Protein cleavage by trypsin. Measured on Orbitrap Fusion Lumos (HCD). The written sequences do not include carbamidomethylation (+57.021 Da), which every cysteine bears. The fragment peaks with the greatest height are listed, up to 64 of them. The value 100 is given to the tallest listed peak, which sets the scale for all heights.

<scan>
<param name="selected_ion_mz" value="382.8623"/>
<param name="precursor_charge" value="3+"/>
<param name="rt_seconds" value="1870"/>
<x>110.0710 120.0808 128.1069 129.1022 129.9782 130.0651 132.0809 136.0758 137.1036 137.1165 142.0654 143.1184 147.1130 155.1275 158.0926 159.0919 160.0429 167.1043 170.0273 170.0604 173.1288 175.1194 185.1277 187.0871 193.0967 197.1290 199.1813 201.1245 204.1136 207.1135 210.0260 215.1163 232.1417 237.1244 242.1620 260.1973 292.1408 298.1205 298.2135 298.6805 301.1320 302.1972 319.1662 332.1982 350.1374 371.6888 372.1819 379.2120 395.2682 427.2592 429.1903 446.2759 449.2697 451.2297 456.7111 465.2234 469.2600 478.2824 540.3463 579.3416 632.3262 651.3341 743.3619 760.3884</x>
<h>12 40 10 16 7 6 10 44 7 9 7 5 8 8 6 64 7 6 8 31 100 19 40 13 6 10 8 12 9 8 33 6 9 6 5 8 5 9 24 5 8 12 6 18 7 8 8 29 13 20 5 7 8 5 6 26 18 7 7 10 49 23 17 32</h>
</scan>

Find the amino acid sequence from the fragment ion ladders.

In neutral form, the 3+ precursor at m/z 382.8623 has a mass of 1145.565 Da.

y series, read from the C-terminus, starting from water plus a proton (19.018):
y1 185.1277: +166.1099 = R(+10.01)
y2 332.1982: +147.0705 = F
y3 469.2600: +137.0618 = H
y4 632.3262: +163.0662 = Y
y5 760.3884: +128.0622 = Q
Delta (MH+ - last y): 386.18 = unidentified residues

The steps fix <386.18>QYHFR(+10.01), where a mass stands for residues that they leave open.

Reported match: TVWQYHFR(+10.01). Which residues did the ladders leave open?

- TVW: calculated 386.195, observed 386.18
Total: 1145.565 Da calculated, 1145.565 Da from the precursor.

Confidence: confident, 99%
Matched peaks: a2 173.1288, imm(W) 159.0919, y4 632.3262, imm(Y) 136.0758, imm(F) 120.0808, y1 185.1277, y5 760.3884, y6-NH3 2+ 465.2234, y3 469.2600, y2 332.1982, y5-NH3 743.3619, b2 201.1245, imm(H) 110.0710, y5-NH3 2+ 372.1819, internal-YH 301.1320, y2-NH3 2+ 158.0926, internal-QYH 429.1903